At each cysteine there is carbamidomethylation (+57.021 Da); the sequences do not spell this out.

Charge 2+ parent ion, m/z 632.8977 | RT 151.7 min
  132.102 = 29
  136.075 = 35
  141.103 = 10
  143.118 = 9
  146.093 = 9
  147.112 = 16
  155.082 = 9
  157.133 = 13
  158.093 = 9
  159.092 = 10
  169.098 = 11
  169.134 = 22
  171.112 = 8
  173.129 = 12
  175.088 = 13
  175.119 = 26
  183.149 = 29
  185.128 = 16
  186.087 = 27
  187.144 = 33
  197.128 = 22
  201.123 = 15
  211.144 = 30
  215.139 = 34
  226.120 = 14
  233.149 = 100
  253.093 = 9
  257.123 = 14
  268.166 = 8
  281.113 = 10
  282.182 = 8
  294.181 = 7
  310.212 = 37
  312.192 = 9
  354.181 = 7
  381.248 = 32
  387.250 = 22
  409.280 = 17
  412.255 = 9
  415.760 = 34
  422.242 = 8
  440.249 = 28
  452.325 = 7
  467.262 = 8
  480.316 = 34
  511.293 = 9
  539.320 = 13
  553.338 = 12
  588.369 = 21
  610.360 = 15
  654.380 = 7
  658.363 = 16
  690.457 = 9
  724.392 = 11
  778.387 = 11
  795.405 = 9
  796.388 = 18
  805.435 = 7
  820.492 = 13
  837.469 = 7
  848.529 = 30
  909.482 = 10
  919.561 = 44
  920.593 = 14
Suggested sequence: VPLVAPLTGAITL
Est. probability: 99%
Other candidates: none close
Calculated mass: 1263.7802 Da
Organism: Cupriavidus metallidurans
Measured neutral mass: 1263.781 Da
Peptide ends: one end was not made by the enzyme
Stretches of unproven order: V1-P2, P6-L7, T8-G9
Annotation:
m/z 233.15: y2+
m/z 919.56: b10+
m/z 310.21: b3+
m/z 215.14: y2-H2O+
m/z 480.32: b5+
m/z 381.25: int. PLVA
m/z 848.53: b9+
m/z 132.10: y1+
m/z 440.25: int. PLTGA
m/z 197.13: b2+
m/z 169.13: a2+
m/z 409.28: b4+
m/z 553.34: int. PLTGAI
m/z 312.19: int. PLT
m/z 690.46: b7+
m/z 282.18: int. APL
m/z 268.17: int. VAP
m/z 452.33: a5+
m/z 294.18: int. PLT-H2O

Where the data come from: Source species: Cupriavidus metallidurans CH34. Sample conditions: medium: Tris-buffered mineral salt medium with sodium gluconate. The proteins underwent trypsin digestion. Run on Orbitrap Exploris 480, fragmented with HCD.